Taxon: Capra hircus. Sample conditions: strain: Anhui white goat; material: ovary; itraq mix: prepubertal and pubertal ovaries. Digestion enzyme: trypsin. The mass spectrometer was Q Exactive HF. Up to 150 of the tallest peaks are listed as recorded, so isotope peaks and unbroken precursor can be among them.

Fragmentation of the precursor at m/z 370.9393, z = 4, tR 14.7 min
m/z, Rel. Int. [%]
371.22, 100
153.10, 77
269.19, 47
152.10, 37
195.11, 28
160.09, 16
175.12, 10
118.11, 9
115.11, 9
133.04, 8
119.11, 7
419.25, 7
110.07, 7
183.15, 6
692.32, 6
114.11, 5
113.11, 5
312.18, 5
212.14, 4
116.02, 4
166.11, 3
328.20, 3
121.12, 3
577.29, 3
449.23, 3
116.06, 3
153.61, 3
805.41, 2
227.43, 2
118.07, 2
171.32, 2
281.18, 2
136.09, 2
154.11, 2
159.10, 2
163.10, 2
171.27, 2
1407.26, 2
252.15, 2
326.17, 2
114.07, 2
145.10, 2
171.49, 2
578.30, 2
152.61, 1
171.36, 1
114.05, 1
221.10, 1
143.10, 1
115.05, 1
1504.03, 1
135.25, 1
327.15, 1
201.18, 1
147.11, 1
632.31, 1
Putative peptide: [iTRAQ8plex]-NC[Carbamidomethyl]PIDQHHR (confidence 90%)
Modifications: an iTRAQ 8-plex tag on the N-terminus and carbamidomethylation on C2
Molecular formula: C54[13C]7H97N22[15N]O18S
Theoretical neutral mass: 1479.7308 Da
Mass error: -1.8 ppm
Backbone bonds with an ion: 7 of 8
Observed mass: 1479.728 Da
Residues the ladder does not order: C2-P3
Ion assignments: immonium H 110.07 | tag reporter 113.11 | tag reporter 114.11 | tag reporter 115.11 | tag reporter 118.11 | tag reporter 119.11 | tag reporter 121.12 | immonium C(cam) 133.04 | y1 175.12 | y2 312.18 | b1 419.25 | y3 449.23 | y4 577.29 | y4 M+1 578.30 | y5 692.32 | y6 805.41